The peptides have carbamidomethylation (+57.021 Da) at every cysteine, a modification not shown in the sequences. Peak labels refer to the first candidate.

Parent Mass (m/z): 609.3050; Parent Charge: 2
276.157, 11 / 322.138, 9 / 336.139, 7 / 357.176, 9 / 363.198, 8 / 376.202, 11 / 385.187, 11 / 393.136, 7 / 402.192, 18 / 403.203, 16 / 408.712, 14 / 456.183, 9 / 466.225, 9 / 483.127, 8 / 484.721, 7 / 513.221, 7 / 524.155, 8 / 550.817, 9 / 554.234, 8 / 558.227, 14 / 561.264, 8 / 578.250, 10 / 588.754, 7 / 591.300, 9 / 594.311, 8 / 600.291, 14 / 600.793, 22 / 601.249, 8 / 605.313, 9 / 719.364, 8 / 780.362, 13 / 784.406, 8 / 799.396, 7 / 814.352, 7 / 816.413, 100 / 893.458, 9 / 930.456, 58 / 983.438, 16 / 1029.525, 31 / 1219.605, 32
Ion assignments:
276.157 → y_2
605.313 → y_5
719.364 → y_6
816.413 → y_7
408.712 → y_7^2
930.456 → y_8
1029.525 → y_9
799.396 → y_7-NH3
600.291 → precursor-H2O^2
600.793 → precursor-NH3^2
Candidates, best first: {"STVNPNLTN[Deamidated]EK": "highly likely"}
Chemical formula: C50H84N14O21
Bond coverage: 6 of 10
Measured neutral mass: 1216.595 Da
Residues whose order the peaks leave open: S1-T2, L7-N9, E10-K11

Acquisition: The material is from Flavobacterium johnsoniae. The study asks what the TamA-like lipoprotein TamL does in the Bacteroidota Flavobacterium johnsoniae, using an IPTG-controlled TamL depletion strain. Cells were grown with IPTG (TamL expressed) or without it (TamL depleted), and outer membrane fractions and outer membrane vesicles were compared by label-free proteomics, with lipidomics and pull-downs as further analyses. Recorded for this sample: medium: CYE medium. Protein digestion was performed with trypsin. The peptides were measured on timsTOF Pro.